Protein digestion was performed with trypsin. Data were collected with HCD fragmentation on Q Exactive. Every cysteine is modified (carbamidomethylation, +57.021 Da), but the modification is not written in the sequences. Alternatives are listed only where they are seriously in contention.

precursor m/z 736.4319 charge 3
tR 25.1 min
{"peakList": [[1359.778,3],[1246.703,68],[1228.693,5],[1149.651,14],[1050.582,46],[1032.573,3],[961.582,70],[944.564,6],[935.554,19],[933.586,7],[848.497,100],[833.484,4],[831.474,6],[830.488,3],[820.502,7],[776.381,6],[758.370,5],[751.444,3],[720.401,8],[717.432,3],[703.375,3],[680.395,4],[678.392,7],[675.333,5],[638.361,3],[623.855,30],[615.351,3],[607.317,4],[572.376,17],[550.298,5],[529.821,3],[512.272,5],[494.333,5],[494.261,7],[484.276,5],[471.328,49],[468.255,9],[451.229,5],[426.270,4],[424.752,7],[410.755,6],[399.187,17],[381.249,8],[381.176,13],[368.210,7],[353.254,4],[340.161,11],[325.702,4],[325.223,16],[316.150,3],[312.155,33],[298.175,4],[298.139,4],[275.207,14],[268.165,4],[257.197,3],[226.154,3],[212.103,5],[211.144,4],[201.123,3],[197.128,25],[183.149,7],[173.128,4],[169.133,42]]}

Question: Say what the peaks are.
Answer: b8 at 848.497, b9 at 961.582, y11 at 1246.703, y4 at 471.328, y9 at 1050.582, int(PV-CO) at 169.133, int(PVD) at 312.155, y11²⁺ at 623.855, int(PV) at 197.128, y8 at 935.554, int(PVDS) at 399.187, y5 at 572.376, int(PVK) at 325.223, y2 at 275.207, y10 at 1149.651, int(PNQ) at 340.161, b4 at 468.255, int(PIGI) at 381.249, b7²⁺ at 368.210, b8²⁺ at 424.752, a9 at 933.586, a8 at 820.502, b6 at 678.392, int(PI-CO) at 183.149, b9-NH3 at 944.564, b8-NH3 at 831.474, b4-NH3 at 451.229, int(PNQPI) at 550.298, int(PVDSI) at 512.272, y11-H2O at 1228.693, int(PIGII) at 494.333, int(PVDSIY) at 675.333, int(PN) at 212.103, int(PI) at 211.144, int(PIG) at 268.165, int(TPVK) at 426.270, int(PNQPIG) at 607.317, int(SI-CO) at 173.128, int(DSI-H2O) at 298.139, int(TPV) at 298.175, b8-H2O at 830.488, y6-H2O at 717.432, y2-H2O at 257.197, int(DSI) at 316.150, int(SI) at 201.123, b2 at 226.154, y9-H2O at 1032.573, b10²⁺ at 529.821

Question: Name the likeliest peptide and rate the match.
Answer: KPNQPIGIIPVDSIYTPVKK [99%]

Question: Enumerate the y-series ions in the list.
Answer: y2, y4, y5, y8, y9, y10 and y11.

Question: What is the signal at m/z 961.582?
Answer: m/z 961.582 represents b9, namely the first 9 residues (KPNQPIGII), charge 1+.

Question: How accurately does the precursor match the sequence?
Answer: Error +0.6 ppm vs. calculated m/z 736.4315.

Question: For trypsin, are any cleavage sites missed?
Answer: The peptide has 1, after K19.